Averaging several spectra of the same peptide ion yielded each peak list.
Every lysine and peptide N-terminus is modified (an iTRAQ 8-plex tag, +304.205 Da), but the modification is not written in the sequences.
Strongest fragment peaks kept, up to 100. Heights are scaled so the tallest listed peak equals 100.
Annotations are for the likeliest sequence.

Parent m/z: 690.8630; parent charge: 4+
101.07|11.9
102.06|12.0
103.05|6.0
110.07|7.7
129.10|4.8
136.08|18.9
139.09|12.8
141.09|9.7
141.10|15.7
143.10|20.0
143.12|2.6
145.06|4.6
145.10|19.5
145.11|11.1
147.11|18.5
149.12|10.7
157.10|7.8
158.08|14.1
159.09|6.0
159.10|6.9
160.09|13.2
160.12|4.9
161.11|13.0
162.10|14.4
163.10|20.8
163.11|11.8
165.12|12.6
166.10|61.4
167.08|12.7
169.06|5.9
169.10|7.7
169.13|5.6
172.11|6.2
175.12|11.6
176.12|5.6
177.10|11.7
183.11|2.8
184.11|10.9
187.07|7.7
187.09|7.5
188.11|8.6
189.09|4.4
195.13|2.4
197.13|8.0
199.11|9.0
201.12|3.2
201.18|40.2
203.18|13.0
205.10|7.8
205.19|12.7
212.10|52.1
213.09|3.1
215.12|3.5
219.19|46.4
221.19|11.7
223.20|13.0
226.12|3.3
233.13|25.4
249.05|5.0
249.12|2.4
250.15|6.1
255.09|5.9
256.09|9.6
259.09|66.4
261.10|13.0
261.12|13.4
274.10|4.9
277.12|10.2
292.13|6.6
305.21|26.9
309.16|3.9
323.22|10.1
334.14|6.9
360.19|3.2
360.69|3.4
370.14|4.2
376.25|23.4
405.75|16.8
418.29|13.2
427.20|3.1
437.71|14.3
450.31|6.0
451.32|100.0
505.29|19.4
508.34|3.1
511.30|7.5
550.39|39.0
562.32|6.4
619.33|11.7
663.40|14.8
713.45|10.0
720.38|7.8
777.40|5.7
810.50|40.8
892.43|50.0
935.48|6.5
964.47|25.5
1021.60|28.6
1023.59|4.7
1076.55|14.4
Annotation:
451.32,y1
892.43,b7
810.50,y4
550.39,y2
1021.60,y6
305.21,intact tag
376.25,b1
505.29,b2
136.08,Imm-Y
405.75,y4++
1076.55,b9
102.06,Imm-E
619.33,b4
713.45,y3
256.09,TGD-H2O internal
720.38,b5
511.30,y6++
334.14,GFE internal
292.13,SGF internal
562.32,b3
777.40,b6
274.10,TGD internal
309.16,PNP internal
360.19,PYV internal
Peptide call: AEGGTGDAISGFEGSVPNPYVK - very high, 99%
Mods: only the fixed ones
Calculated monoisotopic mass: 2759.4227 Da
Explained intensity: 34%
Bonds covered: 13 of 21
Taxon: Escherichia coli
Residues whose order the peaks leave open: A8-I9, S10-V16, P17-N18

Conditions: Taxon: Escherichia coli. Ion dissociation was performed by HCD.